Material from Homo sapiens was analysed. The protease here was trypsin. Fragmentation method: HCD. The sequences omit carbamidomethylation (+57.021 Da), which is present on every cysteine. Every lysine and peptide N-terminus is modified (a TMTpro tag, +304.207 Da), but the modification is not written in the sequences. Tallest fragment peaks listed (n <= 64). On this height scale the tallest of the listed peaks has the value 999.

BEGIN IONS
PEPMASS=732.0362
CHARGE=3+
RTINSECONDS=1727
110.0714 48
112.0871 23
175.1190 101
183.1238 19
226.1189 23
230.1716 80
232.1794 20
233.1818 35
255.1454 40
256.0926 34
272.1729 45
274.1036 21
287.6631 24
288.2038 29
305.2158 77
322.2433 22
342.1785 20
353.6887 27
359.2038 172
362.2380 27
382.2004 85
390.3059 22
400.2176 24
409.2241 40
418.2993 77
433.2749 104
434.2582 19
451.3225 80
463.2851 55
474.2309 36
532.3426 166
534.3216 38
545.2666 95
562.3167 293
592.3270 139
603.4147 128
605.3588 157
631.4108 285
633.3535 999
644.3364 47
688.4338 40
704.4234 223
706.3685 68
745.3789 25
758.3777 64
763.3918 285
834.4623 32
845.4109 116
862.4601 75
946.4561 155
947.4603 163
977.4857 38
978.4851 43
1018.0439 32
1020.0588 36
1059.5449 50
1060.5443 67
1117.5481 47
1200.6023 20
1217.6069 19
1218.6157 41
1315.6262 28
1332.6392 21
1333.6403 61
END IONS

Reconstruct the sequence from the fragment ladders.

The precursor at m/z 732.0362, charge 3+, has a neutral mass of 2193.087 Da.

The y ladder begins at 19.018 (water plus a proton) and is read from the C-terminus:
y1 175.1190: +156.1012 = R
y2 272.1729: +97.0539 = P
y3 359.2038: +87.0309 = S
y4 474.2309: +115.0271 = D
y5 545.2666: +71.0357 = A
y6 644.3364: +99.0698 = V
y7 758.3777: +114.0413 = N
y8 845.4109: +87.0332 = S
y9 946.4561: +101.0452 = T
y10 1059.5449: +113.0888 = L/I
y12 1217.6069: +158.0620 = a gap, perhaps A + S, or G + T
y13 1332.6392: +115.0323 = perhaps D
Remainder from the last y ion to MH+: 861.45 = unidentified residues

b ions, from the N-terminus, starting at a proton (1.007):
b1 362.2380: +361.2307 = G with the terminal +304.21
b2 463.2851: +101.0471 = T
b3 592.3270: +129.0419 = E
b4 706.3685: +114.0415 = N
b5 763.3918: +57.0233 = G
b6 862.4601: +99.0683 = V
b7 977.4857: +115.0256 = perhaps D

Reading, N- to C-terminus: GTENGV(115.0256 Da)(158.0620 Da)LTSNVADSPR (unresolved stretches are given as masses). Each L may be isoleucine.

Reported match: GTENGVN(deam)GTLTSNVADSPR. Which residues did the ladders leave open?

115.0256 Da is N(deam), whose residues add up to 115.027.
158.0620 Da is GT, whose residues add up to 158.069.
Peptide mass: 2193.083 Da (calculated).

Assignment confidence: very high
Fragment matches: y1 at 175.1190, y2 at 272.1729, y3 at 359.2038, y4 at 474.2309, y5 at 545.2666, y6 at 644.3364, y7 at 758.3777, y8 at 845.4109, y9 at 946.4561, y10 at 1059.5449, y12 at 1217.6069, y13 at 1332.6392, b1 at 362.2380, b2 at 463.2851, b3 at 592.3270, b4 at 706.3685, b5 at 763.3918, b6 at 862.4601, b7 at 977.4857, y2-NH3 at 255.1454, y3-NH3 at 342.1785, b5-H2O at 745.3789, b9-H2O at 1117.5481, a6 at 834.4623, N(deam)GT-H2O internal at 256.0926, N(deam)GT internal at 274.1036, imm. R-NH3 at 112.0871, whole tag at 305.2158, y9 isotope at 947.4603, b7 isotope at 978.4851, y10 isotope at 1060.5443